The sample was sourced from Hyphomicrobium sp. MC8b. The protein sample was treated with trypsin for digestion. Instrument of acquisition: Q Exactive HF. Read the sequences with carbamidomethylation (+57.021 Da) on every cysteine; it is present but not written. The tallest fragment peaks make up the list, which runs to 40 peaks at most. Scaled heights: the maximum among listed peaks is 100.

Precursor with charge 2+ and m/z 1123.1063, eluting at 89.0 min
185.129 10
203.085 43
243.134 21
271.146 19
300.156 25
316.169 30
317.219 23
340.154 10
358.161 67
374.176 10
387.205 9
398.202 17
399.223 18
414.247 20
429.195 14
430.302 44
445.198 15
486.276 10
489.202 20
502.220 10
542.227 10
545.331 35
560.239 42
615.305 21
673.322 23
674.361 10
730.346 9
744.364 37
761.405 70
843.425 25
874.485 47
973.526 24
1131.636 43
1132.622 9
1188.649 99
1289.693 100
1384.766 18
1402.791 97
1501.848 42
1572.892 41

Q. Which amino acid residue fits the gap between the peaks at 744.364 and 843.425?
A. That is a gap of 99.061, so it matches valine (V) (residue mass 99.068).

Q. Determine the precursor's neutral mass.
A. Computed: 2244.198 Da. Method: (m/z − 1.00728) × 2.

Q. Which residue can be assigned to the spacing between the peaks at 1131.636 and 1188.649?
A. Observed difference: 57.013. Matching residue: glycine (G). Residue mass: 57.021.

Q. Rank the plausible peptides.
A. AMLEDIAVLTGGTVISEDLGIK (0.99)

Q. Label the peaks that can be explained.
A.
1289.69 y13
1188.65 y12
1402.79 y14
761.41 y7
358.16 int(LED)
874.49 y8
430.30 y4
1131.64 y11
203.09 b2
1501.85 y15
560.24 b5
1572.89 y16
744.36 b7
545.33 y5
316.17 b3
300.16 int(DIA)
843.43 b8
673.32 b6
317.22 y3
243.13 int(LE)
489.20 int(MLED)
399.22 int(DIAV)
1384.77 y14-18
429.20 int(EDIA)
374.18 int(MLE)
542.23 b5-18
185.13 int(IA)